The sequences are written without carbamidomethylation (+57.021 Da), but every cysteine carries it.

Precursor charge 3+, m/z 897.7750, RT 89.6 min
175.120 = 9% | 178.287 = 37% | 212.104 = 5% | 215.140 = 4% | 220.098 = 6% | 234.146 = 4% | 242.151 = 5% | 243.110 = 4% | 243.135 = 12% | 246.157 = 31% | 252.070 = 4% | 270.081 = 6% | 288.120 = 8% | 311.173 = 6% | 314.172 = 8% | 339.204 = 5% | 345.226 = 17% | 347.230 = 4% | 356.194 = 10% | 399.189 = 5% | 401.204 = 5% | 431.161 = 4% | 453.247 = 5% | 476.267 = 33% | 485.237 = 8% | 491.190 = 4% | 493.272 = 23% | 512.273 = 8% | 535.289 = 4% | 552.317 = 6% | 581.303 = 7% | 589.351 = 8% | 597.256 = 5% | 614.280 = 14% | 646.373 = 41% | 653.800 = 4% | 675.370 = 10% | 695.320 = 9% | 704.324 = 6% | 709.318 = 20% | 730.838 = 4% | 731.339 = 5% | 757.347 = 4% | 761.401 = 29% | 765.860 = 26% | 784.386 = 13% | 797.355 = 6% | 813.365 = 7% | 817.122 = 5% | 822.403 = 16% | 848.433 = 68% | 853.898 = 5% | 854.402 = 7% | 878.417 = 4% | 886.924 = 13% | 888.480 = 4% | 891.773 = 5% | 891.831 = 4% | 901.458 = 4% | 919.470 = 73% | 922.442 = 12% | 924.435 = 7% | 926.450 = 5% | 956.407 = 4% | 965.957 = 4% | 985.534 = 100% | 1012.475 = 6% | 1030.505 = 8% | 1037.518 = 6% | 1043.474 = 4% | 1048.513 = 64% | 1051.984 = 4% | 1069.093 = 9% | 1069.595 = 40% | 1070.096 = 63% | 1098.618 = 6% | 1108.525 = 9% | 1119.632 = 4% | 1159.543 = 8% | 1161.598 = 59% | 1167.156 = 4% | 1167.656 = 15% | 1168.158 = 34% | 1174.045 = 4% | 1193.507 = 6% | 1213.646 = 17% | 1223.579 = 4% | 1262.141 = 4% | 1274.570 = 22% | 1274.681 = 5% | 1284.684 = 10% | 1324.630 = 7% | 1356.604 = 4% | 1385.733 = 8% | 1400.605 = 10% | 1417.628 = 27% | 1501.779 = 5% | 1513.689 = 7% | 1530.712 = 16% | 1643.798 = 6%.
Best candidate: IENQEGLNNFDE(me)ILEASDGIMVAR 85%
Elemental formula: C114H183N31O42S | Theoretical neutral mass: 2690.2858 Da | Matched intensity: 48%
Peak identities: 175.120: y1, 215.140: a2, 243.110: int. NQ, 243.135: b2, 246.157: y2, 288.120: int. EAS, 314.172: int. LEA, 345.226: y3, 401.204: int. LEAS, 476.267: y4, 485.237: b4, 491.190: int. NNFD, 581.303: y11^2, 589.351: y5, 597.256: b5-NH3, 614.280: b5, 646.373: y6, 761.401: y7, 784.386: b7, 848.433: y8, 891.773: precursor-H2O^3, 901.458: y9-H2O, 919.470: y9, 1012.475: b9, 1030.505: y10-H2O, 1048.513: y10, 1159.543: b10, 1161.598: y11, 1274.570: b11, 1274.681: y12, 1400.605: b12-NH3, 1417.628: b12, 1513.689: b13-NH3, 1530.712: b13, 1643.798: b14

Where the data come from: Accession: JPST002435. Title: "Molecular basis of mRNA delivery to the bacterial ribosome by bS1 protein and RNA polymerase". Organism of origin: Escherichia coli. The sample: fraction: peptide SEC fraction 7. Enzyme used for proteolysis: trypsin. Spectra were recorded on Orbitrap Fusion Lumos using HCD fragmentation.